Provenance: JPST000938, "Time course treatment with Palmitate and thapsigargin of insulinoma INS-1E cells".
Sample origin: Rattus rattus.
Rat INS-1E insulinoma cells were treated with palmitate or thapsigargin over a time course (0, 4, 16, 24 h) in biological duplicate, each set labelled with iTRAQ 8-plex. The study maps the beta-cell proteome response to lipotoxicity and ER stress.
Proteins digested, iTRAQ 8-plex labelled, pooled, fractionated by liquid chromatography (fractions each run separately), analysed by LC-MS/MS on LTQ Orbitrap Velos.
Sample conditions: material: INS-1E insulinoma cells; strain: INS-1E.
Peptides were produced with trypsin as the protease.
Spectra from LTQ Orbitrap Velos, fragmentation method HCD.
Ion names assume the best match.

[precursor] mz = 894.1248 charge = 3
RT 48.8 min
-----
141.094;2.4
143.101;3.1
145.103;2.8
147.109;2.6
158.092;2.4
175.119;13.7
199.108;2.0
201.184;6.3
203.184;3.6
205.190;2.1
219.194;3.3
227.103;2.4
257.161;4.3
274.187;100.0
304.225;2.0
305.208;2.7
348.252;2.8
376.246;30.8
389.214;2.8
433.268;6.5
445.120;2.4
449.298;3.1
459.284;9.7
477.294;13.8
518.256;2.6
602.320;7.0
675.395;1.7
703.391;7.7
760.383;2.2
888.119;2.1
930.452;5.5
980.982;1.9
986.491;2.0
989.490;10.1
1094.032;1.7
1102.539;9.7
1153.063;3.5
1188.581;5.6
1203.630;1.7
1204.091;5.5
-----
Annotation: 175.119 = y1 +R | 274.187 = y2 +V | 389.214 = y3 +D | 518.256 = y4 +E | 760.383 = y6 +LE | 1203.630 = y10 | 602.320 = y10^2 | 989.490 = y18^2 | 1102.539 = y20^2 +PE | 1153.063 = y21^2 +T | 376.246 = b1 +(itraq8)-A | 477.294 = b2 +T | 703.391 = b4 +PE | 1204.091 = b20^2 | 158.092 = y1-17 | 257.161 = y2-17 | 986.491 = y8-17 | 980.982 = y18-17^2 | 1094.032 = y20-17^2 | 459.284 = b2-18 | 348.252 = a1 | 449.298 = a2 | 675.395 = a4 | 888.119 = parent-18^3 | 199.108 = int(TP) | 227.103 = int(PE) | 305.208 = intact tag
Sequence: (itraq8)-ATPEPSSTLSSDTVSRLEEDVR [probable, 90%]
Mods: an iTRAQ 8-plex tag on the N-terminus
Elemental formula: C104[13C]7H186N31[15N]O44
Matched intensity: 84%
Bond coverage: 9 of 21
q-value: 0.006
Source protein: Coronin-1A (Coro1a, Q91ZN1)
Location: 417-438
Residues whose order the peaks leave open: P3-E4, P5-D12, T13-R16, L17-E18